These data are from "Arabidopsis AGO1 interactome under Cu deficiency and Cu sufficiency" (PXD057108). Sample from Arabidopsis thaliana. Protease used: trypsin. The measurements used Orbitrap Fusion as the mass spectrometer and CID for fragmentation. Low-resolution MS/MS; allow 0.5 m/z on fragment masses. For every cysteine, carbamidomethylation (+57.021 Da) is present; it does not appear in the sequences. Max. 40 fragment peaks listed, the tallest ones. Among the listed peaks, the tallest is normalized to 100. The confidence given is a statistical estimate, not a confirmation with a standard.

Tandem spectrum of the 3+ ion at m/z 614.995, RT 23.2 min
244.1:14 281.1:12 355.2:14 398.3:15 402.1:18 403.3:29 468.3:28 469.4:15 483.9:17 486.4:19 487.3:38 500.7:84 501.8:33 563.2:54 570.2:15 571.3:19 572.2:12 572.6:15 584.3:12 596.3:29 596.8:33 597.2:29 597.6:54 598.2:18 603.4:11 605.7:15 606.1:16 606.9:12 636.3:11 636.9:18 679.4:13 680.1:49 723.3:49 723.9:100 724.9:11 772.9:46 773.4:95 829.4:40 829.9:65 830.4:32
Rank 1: GKIVSSGAPQTSKDGPTGR (90%)
Modifications: none
Formula: C76H131N25O28
Calculated monoisotopic mass: 1841.9595 Da
Share of listed intensity explained: 32%
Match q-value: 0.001
Peaks accounted for:
487.3	y5
244.1	y5^2
572.6	y11^2
636.3	y13^2
680.1	y14^2
723.3	y15^2
772.9	y16^2
829.9	y17^2
596.3	y18^3
398.3	b4
584.3	y6-H2O
281.1	b3-H2O
468.3	b5-NH3